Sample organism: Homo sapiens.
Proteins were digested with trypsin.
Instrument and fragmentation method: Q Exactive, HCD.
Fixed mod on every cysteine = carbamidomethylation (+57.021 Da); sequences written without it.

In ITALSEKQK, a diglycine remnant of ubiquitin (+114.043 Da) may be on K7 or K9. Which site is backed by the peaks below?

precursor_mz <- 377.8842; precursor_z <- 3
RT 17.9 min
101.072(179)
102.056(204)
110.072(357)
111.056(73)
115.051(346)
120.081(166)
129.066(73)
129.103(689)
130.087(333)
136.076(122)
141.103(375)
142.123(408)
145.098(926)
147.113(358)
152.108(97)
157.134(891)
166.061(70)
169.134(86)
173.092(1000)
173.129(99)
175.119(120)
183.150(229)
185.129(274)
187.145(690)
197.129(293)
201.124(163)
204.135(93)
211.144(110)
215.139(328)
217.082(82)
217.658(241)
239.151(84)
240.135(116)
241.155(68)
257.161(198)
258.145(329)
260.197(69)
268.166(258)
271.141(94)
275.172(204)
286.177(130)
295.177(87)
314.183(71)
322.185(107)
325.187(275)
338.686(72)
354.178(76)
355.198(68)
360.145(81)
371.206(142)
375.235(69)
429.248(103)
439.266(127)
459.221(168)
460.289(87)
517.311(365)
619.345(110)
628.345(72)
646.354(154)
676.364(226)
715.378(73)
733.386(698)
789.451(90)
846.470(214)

K7, not K9, is consistent with y1 at 147.113 and y2 at 275.172. The answer is K7, corresponding to ITALSEK(+114.04)QK.

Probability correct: 0.99
Assigned peaks: y1 147.113; y2 275.172; y3 517.311; y4 646.354; y5 733.386; y6 846.470; b2 215.139; b3 286.177; y1-H2O 129.103; y1-NH3 130.087; y2-H2O 257.161; y2-NH3 258.145; y4-H2O 628.345; y5-H2O 715.378; b2-H2O 197.129; b3-H2O 268.166; a2 187.145; int. SEK(+114.04) 459.221; immonium Q 101.072; immonium E 102.056